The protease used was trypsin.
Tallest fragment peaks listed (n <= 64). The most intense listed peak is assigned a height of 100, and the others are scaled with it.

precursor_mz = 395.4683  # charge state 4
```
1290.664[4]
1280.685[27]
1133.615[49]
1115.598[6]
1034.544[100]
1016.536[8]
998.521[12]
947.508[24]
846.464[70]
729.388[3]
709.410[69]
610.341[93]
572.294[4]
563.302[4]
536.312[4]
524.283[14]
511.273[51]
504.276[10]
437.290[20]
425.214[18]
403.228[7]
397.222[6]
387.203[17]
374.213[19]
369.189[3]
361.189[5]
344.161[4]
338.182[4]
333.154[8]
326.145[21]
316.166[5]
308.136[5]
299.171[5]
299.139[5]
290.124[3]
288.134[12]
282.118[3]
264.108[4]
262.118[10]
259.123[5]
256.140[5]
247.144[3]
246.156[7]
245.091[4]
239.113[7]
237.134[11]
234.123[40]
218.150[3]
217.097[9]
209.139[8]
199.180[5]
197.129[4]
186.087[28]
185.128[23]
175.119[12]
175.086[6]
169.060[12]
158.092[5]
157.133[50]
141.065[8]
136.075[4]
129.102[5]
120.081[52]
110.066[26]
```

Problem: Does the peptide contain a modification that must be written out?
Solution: No reportable modification.

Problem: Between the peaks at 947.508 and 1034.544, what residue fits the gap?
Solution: The gap comes to 87.036. The residue that fits is serine (S), residue mass 87.032.

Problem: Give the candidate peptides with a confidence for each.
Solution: LANFVSTHVVHQAR
Confidence in the match: very strong, 99%

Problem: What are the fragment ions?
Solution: 120.081 F immonium; 157.133 a2; 158.092 y1-17; 175.119 y1; 185.128 b2; 186.087 internal-AN; 209.139 internal-HV-28; 234.123 internal-NF-28; 237.134 internal-HV; 239.113 internal-TH; 246.156 y2; 247.144 internal-FV; 256.140 y4^2; 262.118 internal-NF; 299.171 b3; 308.136 internal-STH-18; 326.145 internal-STH; 333.154 internal-ANF; 338.182 internal-THV; 361.189 internal-NFV; 374.213 y3; 425.214 internal-VSTH; 511.273 y4; 610.341 y5; 709.410 y6; 846.464 y7; 947.508 y8; 1016.536 y9-18; 1034.544 y9; 1115.598 y10-18; 1133.615 y10; 1280.685 y11